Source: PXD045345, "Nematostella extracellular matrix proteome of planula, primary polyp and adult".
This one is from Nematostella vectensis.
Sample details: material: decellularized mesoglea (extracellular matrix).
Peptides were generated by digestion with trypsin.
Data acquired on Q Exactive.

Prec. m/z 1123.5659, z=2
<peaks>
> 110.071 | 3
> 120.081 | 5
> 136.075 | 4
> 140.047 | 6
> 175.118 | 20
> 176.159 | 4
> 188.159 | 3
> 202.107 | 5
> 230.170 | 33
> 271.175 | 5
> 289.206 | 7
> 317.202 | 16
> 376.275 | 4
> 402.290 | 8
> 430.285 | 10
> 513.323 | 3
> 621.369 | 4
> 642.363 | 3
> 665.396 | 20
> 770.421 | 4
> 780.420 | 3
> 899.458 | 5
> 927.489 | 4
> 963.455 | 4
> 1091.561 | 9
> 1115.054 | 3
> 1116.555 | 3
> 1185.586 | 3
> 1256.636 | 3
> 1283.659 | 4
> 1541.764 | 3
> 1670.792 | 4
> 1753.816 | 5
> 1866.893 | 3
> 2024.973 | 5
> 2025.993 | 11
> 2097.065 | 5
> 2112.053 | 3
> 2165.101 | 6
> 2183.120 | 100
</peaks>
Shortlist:
1. [TMT6plex]-SLM[Oxidation]EQEVQEFDTIYLR, 90%
Modifications: a TMT 6/10/11-plex tag on the N-terminus and oxidation on M3
Monoisotopic mass: 2245.1139 Da
Intensity explained: 48%
Backbone bonds with an ion: 7 of 15
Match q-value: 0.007
Protein: FERM domain-containing protein (NEMVEDRAFT_v1g212713, A7SIB3)
Position in protein: 225-240
Species: Nematostella vectensis
Observed mass: 2245.117 Da
Order taken from the database: M3-E6, V7-E9, T12-L15
Fragment ions: 120.081 = imm(F); 136.075 = imm(Y); 175.118 = y1; 230.170 = cleaved tag; 271.175 = y2-NH3; 289.206 = a1; 317.202 = b1; 402.290 = a2; 430.285 = b2; 513.323 = b3-CH4SO; 642.363 = b4-CH4SO; 665.396 = y5; 770.421 = b5-CH4SO; 780.420 = y6; 899.458 = b6-CH4SO; 927.489 = y7; 963.455 = b6; 1091.561 = precursor-CH4SO++; 1115.054 = precursor-NH3++; 1283.659 = y10